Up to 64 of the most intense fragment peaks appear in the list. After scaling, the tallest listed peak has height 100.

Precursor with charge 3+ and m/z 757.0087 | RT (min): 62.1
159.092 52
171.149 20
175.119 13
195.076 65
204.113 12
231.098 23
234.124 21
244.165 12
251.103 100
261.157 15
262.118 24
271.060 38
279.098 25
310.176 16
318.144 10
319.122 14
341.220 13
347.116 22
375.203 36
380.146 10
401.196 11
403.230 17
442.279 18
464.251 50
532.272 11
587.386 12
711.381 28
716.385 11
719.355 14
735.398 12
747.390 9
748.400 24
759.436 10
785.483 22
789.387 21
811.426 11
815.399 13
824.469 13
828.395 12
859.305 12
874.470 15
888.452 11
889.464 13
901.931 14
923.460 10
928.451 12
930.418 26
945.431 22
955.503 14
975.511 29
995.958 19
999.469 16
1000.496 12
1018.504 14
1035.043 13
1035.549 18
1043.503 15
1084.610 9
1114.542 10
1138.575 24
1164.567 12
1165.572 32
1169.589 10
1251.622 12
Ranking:
1. DYTSFFEQHALN[Deamidated]STYPGYK | 99%
PTMs: deamidation on N12; Molecular formula: C105H141N23O34; Monoisotopic mass: 2268.0011 Da; Error: +1.4 ppm; Bonds covered: 11 of 18; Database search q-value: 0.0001; From protein: Zasp-like motif domain-containing protein (PSYICH_LOCUS12608, A0A9P0GDG0); Stretches of unproven order: D1-Y2, F6-Q8, S13-Y15, P16-G17, Y18-K19
Ion assignments: y2 at 310.176, y4 at 464.251, y7 at 815.399, y8 at 930.418, y9 at 1043.503, y10 at 1114.542, y11 at 1251.622, y14 2+ at 828.395, y15 2+ at 901.931, y16 2+ at 945.431, y17 2+ at 995.958, b2 at 279.098, b3 at 380.146, a2 at 251.103, internal-YPG at 318.144

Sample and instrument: The origin of the sample is Psylliodes chrysocephalus. Recorded for this sample: material: whole body, adult females (pool of 4). Protease used: trypsin. Spectra from Q Exactive, fragmentation method HCD.